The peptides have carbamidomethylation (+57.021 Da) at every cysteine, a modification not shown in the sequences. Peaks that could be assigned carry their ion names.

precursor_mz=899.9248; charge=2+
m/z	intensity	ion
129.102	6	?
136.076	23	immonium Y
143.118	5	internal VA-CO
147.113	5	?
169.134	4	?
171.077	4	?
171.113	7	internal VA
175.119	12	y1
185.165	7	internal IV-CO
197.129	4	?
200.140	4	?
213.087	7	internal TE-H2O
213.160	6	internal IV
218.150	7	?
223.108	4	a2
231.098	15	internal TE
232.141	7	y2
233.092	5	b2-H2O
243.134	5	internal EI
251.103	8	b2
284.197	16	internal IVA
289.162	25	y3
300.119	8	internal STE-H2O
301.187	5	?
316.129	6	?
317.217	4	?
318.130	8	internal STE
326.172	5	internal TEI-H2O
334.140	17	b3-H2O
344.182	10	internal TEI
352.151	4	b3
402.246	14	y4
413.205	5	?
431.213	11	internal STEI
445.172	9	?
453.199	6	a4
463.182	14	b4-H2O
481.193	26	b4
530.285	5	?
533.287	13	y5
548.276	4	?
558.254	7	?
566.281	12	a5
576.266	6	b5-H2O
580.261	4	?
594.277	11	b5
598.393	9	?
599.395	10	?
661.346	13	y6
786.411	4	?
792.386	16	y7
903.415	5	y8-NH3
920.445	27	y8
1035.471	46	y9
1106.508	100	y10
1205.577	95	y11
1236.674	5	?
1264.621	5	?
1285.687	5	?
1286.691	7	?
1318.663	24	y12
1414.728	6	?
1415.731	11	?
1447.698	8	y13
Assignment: YSTEIVADQMQMLGGR, 0.99
Molecular formula: C75H123N21O26S2 | Theoretical neutral mass: 1797.8390 Da | Intensity explained: 82% | Bonds covered: 14 of 15 | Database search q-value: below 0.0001 | Protein match: Single-stranded DNA-binding protein (ssb, P59927) | Organism: Cupriavidus necator

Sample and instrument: The specimen is from Cupriavidus necator H16. The sample: strain: H16 (DSM 428); genome: GCA_000009285.2; material: whole cells; setting: chemostat steady state; medium: minimal medium, ammonium limitation (fructose carbon source); dilution rate: 0.25 per hour. Digestion was done with trypsin. Spectra from Q Exactive HF, fragmentation method HCD.